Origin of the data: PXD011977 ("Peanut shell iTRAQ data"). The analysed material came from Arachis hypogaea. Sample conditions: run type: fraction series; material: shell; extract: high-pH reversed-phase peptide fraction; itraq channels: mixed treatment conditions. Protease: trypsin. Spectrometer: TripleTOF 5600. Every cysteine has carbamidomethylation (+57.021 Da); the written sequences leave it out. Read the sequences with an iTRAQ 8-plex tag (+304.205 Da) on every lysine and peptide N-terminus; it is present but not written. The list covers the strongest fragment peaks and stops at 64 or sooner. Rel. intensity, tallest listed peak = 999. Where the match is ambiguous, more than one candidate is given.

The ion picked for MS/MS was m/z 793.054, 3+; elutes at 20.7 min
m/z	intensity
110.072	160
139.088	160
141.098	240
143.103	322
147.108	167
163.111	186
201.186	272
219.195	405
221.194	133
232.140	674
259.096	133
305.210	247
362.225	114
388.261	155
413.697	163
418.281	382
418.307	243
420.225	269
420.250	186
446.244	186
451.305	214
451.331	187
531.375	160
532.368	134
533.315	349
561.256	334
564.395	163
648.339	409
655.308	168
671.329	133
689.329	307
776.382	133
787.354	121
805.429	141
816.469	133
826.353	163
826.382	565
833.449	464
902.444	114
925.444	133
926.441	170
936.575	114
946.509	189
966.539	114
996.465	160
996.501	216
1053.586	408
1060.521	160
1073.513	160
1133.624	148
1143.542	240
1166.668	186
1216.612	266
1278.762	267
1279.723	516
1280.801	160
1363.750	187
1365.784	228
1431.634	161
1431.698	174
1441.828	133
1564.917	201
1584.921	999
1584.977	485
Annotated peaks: y2 232.14, y4 446.24, y5 561.26, y6 689.33, y7 826.38, y7++ 413.70, y8 925.44, y9 996.50, y10 1143.54, y13 1431.63, b2 533.32, b3 648.34, b7 946.51, b18++ 1073.51, b10-H2O 1216.61, immonium H 110.07, cleaved tag 305.21
Top candidate: DIN(+0.98)GAGINSSFAVHQDVDGR
Confidence: confident, 99%
Competing matches: none close
Molecular formula: C93[13C]7H157N30[15N]O36
Calculated mass: 2376.1613 Da
Intensity explained: 31%
Bond coverage: 11 of 19
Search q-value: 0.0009
Residues whose order the peaks leave open: D1-I2, G4-I7, N8-S10, V17-D18, G19-R20